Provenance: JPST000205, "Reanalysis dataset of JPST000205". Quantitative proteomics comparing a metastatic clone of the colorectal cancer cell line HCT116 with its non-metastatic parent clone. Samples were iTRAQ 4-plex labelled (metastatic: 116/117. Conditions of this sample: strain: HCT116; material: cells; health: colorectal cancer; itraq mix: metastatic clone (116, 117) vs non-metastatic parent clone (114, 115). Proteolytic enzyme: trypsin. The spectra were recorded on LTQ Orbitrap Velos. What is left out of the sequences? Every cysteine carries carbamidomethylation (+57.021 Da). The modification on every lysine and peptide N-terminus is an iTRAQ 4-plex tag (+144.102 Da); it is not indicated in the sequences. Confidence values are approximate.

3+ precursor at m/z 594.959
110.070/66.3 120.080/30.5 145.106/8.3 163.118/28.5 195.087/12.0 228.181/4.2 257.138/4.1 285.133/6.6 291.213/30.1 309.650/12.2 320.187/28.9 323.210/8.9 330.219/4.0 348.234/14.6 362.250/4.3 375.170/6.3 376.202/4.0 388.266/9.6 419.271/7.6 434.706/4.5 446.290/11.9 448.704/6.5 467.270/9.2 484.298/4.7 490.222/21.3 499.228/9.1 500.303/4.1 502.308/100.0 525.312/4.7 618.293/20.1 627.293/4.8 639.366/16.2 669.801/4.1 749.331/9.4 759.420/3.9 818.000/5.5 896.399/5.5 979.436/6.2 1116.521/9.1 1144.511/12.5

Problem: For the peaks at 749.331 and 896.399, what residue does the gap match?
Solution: The gap equals 147.068 and corresponds to phenylalanine (F), which has a residue mass of 147.068.

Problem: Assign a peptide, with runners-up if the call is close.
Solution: RSDDMFTFHGPGK (prob. 0.90)

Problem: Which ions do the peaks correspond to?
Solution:
y4 502.308
Imm-H 110.070
Imm-F 120.080
y1 291.213
y5++ 320.187
b7-H2O++ 490.222
b4 618.293
y5 639.366
y2 348.234
b8 1144.511
b4++ 309.650
internal HG 195.087
b5 749.331
a8 1116.521
b7++ 499.228
internal FH 285.133
b6++ 448.704
b5++ 375.170
b7-H2O 979.436
b6 896.399
y4-H2O 484.298
internal FH-CO 257.138
b10++ 669.801